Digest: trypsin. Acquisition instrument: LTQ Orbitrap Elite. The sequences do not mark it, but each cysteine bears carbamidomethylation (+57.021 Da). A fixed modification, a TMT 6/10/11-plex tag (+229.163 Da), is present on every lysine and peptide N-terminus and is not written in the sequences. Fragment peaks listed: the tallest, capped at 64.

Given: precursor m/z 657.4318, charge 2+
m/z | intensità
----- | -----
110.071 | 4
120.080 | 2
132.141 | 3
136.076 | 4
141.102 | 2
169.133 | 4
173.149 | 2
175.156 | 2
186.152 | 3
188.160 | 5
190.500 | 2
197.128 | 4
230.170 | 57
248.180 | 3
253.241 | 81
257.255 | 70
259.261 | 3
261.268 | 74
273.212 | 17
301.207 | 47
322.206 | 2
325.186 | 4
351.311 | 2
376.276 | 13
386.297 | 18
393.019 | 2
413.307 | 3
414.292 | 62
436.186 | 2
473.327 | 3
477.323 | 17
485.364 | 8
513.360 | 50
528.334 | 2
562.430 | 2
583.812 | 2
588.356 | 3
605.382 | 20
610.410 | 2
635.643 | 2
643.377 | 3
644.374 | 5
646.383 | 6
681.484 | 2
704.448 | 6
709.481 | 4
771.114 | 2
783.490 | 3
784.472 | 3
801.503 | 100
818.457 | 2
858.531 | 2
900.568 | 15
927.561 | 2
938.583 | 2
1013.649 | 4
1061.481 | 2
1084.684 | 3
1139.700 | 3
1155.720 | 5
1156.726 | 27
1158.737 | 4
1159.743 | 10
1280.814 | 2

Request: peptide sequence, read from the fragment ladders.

The 2+ precursor at m/z 657.4318 corresponds to a neutral mass of 1312.849 Da.

y fragments, read from the C-terminus, starting with one water and one proton (19.018):
y1 376.276: +357.258 = K(+229.16)
y2 477.323: +101.047 = T
y3 605.382: +128.059 = Q
y4 704.448: +99.066 = V
y5 801.503: +97.055 = P
y6 900.568: +99.065 = V
y7 1013.649: +113.081 = L/I
Remainder from the last y ion to MH+: 300.21 = A with the terminal +229.16

We read the b series from the N-terminus, starting from a proton (1.007):
b1 301.207: +300.200 = A with the terminal +229.16
b2 414.292: +113.085 = L/I
b3 513.360: +99.068 = V
b4 610.410: +97.050 = P
b5 709.481: +99.071 = V
b7 938.583: +229.102 = possibly Q + T (order not shown)
From the last b ion up to MH+ less water: 357.26 = K(+229.16)

Sequence matched: AIVPVQTK (theoretical mass 1312.848 Da). Telling L from I takes more than these masses.

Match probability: 0.99
Peak annotations: 801.503 -> y5, 414.292 -> b2, 230.170 -> intact tag, 513.360 -> b3, 301.207 -> b1, 605.382 -> y3, 386.297 -> a2, 273.212 -> a1, 477.323 -> y2, 900.568 -> y6, 376.276 -> y1, 485.364 -> a3, 704.448 -> y4, 709.481 -> b5, 169.133 -> internal VP-CO, 1013.649 -> y7, 197.128 -> internal VP, 325.186 -> internal PVQ, 784.472 -> y5-NH3, 588.356 -> y3-NH3, 783.490 -> y5-H2O, 938.583 -> b7, 681.484 -> a5, 610.410 -> b4